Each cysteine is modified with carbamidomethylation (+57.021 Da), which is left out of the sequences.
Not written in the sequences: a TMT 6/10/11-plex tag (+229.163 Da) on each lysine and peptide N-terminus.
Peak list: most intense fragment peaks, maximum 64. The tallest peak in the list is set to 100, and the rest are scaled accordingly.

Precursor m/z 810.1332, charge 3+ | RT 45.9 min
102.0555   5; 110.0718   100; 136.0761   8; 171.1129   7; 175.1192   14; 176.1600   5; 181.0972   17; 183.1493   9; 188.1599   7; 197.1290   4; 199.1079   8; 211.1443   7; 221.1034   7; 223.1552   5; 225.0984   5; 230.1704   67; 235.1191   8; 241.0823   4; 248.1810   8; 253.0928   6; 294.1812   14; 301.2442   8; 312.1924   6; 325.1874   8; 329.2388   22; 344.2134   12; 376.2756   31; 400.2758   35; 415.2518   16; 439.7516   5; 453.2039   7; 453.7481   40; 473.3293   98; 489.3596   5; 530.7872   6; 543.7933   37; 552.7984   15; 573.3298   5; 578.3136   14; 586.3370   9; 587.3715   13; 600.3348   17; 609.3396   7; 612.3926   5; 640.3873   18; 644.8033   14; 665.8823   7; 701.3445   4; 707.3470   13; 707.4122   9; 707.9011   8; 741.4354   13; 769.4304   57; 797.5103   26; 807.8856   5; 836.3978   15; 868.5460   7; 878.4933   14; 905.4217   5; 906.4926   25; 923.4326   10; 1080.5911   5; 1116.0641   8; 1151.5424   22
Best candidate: VAPE(me)EHPTLLTEAPLNPK, probable, 85%
Modified residues: methylation on E4
Monoisotopic mass: 2427.3779 Da
Precursor error: -0.1 ppm
Intensity explained: 74%
Bonds covered: 13 of 17
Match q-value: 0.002
Observed mass: 2427.378 Da
Assignments: 376.2756 y1 +K | 473.3293 y2 +P | 587.3715 y3 +N | 797.5103 y5 +PL | 868.5460 y6 +A | 329.2388 b1 +V | 400.2758 b2 +A | 640.3873 b4 +PE(me) | 769.4304 b5 +E | 906.4926 b6 +H | 453.7481 b6(2+) | 552.7984 b8(2+) +PT | 609.3396 b9(2+) +L | 665.8823 b10(2+) +L | 543.7933 b8-H2O(2+) | 600.3348 b9-H2O(2+) | 301.2442 a1 | 612.3926 a4 | 741.4354 a5 | 878.4933 a6 | 171.1129 internal PT-CO | 181.0972 internal PT-H2O | 183.1493 internal PL-CO | 199.1079 internal PT | 211.1443 internal PL | 235.1191 internal HP | 294.1812 internal PTL-H2O | 312.1924 internal PTL | 325.1874 internal PLN | 102.0555 immonium E | 110.0718 immonium H | 230.1704 tag ion

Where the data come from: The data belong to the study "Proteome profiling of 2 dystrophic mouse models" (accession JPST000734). Material from Mus musculus was analysed. Sample conditions: strain: C57BL/6 background; material: tibialis anterior muscle; health: mixed: healthy and Duchenne muscular dystrophy models; time: 80 weeks of age; multiplexed genotypes: wild type, mdx, mdx52 (3 mice each); fraction: IEF fraction 72. The proteins underwent trypsin digestion. The mass spectrometer used was Q Exactive, with HCD as the fragmentation method.